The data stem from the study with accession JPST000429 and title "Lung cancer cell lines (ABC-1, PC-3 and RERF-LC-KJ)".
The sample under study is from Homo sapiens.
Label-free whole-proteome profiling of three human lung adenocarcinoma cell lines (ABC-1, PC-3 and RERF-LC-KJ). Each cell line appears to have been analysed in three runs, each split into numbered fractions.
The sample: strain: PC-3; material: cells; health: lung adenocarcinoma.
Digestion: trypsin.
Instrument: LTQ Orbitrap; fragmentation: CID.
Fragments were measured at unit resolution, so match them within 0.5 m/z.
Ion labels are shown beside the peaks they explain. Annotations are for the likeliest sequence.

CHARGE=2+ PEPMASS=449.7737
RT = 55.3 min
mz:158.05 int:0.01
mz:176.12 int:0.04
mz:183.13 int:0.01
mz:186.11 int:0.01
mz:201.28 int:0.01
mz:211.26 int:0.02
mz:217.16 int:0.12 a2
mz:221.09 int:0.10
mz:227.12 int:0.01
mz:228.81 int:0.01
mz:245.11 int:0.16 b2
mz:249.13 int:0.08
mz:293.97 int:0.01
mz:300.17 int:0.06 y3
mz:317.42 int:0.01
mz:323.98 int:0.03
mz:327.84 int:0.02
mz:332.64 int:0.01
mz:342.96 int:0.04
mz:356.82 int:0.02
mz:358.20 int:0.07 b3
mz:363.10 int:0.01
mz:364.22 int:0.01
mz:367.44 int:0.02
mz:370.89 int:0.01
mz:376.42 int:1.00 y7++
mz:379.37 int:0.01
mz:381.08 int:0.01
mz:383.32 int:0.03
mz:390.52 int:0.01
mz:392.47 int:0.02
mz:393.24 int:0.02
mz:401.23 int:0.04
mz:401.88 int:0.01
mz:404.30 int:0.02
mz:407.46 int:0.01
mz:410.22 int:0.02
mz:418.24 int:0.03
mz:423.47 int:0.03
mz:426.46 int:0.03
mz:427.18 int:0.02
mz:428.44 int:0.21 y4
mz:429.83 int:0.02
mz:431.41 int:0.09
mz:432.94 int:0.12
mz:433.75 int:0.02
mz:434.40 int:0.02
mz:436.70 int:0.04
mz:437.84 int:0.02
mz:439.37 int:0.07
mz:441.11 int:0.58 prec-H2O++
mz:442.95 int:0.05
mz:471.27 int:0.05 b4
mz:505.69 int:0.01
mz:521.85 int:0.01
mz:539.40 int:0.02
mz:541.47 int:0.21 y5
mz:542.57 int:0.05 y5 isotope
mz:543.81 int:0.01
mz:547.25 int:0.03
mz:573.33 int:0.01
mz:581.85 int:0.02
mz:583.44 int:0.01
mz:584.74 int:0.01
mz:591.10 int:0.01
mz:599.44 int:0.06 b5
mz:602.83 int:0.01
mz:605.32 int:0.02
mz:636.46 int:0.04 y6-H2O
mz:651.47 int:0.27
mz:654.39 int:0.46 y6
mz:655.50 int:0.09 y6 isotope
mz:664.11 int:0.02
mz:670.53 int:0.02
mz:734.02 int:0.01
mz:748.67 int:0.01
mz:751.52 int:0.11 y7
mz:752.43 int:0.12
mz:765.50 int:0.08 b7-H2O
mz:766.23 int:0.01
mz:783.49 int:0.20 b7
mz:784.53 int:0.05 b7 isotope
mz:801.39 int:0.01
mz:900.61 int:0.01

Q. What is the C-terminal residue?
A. It is proline (P).

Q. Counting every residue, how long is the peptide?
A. It contains 8 residues.

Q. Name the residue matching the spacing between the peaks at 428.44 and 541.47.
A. They sit 113.03 apart, and that matches leucine or isoleucine (L/I) (residue mass 113.08).

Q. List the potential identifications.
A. FPLLKPSP
Assignment confidence: 0.99

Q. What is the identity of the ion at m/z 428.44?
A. m/z 428.44: y4, the last 4 residues (KPSP), charge 1+.

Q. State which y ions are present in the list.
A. y3, y4, y5, y6 and y7.

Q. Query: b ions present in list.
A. b2, b3, b4, b5 and b7.

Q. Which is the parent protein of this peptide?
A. Isoleucine--tRNA ligase, mitochondrial (IARS2, Q9NSE4), residues 273 to 280.